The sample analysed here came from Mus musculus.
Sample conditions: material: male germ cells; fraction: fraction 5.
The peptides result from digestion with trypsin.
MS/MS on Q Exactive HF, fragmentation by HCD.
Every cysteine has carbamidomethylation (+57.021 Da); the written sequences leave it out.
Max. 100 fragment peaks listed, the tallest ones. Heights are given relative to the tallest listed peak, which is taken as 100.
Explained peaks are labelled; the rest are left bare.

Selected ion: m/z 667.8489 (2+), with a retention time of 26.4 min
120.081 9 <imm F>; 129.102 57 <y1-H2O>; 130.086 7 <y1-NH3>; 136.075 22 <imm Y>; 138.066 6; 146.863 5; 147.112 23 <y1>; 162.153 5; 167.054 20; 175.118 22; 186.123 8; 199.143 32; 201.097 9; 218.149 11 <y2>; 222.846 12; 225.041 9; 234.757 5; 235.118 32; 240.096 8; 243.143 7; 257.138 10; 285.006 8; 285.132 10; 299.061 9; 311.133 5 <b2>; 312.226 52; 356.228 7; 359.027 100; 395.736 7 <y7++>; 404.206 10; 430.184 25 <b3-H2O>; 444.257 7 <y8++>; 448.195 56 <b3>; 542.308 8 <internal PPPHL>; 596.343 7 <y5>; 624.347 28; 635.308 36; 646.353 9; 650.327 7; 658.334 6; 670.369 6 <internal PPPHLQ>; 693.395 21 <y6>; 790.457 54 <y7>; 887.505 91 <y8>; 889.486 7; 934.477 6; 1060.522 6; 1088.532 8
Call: YFHPPPHLQAK (confidence 99%)
Modifications: none; Chemical formula: C65H91N17O14; Calculated mass: 1333.6931 Da; Precursor mass error: -7.4 ppm; Matched intensity: 46%; Cleavages seen: 7 of 10; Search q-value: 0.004; From protein: Muscleblind-like protein 3 (Mbnl3, Q8R003); Location: 231-241; Protein's organism: Mus musculus; Neutral mass: 1333.683 Da; Order not shown by the fragments: Y1-F2, H7-Q9